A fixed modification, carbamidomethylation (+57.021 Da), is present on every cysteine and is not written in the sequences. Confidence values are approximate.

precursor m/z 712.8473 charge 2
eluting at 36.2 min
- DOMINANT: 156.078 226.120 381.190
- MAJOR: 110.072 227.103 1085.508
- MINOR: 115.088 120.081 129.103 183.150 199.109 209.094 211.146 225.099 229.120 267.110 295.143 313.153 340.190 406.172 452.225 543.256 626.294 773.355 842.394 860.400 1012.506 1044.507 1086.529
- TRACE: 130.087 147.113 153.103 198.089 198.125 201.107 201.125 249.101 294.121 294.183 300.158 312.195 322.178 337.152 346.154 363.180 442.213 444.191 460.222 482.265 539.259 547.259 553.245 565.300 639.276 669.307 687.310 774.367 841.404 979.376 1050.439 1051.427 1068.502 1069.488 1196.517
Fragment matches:
ion	m/z
y1	156.078
y3	381.190
y4	452.225
y5	539.259
y6	626.294
y7	773.355
y8	860.400
y10	1085.508
y10^2	543.256
b2	211.146
b3	340.190
b5	565.300
b10	1044.507
y2-17	267.110
y3-18	363.180
y8-18	842.394
b3-18	322.178
a2	183.150
a3	312.195
int PQ-28	198.125
int PE-28	199.109
int PE-18	209.094
int PQ	226.120
int PE	227.103
int PQS-18	295.143
int PQS	313.153
int PQSF	460.222
H immonium	110.072
F immonium	120.081
Shortlist:
1) LPEPQSFSSAPQH	confident
Modified residues: none
Formula: C63H93N17O21
Calculated mass: 1423.6732 Da
Precursor error: +4.8 ppm
Intensity explained: 72%
Backbone bonds with an ion: 9 of 12
Protein match: Spartin (SPART, Q8N0X7)
Organism: Homo sapiens
Precursor neutral mass: 1423.680 Da
Order not shown by the fragments: L1-P2, P4-Q5, P11-Q12

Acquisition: Origin (species): Homo sapiens. For these spectra the fragmentation method was HCD.